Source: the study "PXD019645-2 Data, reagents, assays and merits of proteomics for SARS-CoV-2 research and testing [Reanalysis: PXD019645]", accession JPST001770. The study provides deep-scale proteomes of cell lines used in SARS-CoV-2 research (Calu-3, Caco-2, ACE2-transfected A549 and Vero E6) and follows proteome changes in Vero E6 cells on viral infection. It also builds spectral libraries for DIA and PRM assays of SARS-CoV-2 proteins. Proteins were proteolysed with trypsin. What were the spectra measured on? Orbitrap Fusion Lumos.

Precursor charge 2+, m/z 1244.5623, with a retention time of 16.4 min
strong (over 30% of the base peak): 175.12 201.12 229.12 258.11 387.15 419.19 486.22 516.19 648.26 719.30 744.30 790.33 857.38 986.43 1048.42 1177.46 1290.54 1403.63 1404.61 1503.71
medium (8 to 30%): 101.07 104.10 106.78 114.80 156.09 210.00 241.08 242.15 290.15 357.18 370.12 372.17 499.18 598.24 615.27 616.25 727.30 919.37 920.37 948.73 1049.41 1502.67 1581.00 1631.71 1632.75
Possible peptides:
  DIQEEELEVLLEEEAAGGDEDR 99%
Mods: none; Elemental formula: C102H162N26O46; Monoisotopic mass: 2487.1137 Da; Error: -1.4 ppm; Bond coverage: 18 of 21; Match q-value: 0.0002; Neutral mass: 2487.110 Da; Residues whose order the peaks leave open: D1-I2, G17-D19
Explained peaks:
1177.46,y11
790.33,y8
1290.54,y12
1403.63,y13
419.19,y3
719.30,y7
175.12,y1
648.26,y6
744.30,b6
857.38,b7
1048.42,y10
258.11,QE internal
201.12,a2
986.43,b8
387.15,QEE internal
516.19,QEEE internal
486.22,b4
229.12,b2
357.18,b3
290.15,y2
1631.71,y15
615.27,b5
919.37,y9
101.07,immonium Q
598.24,b5-NH3
242.15,IQ internal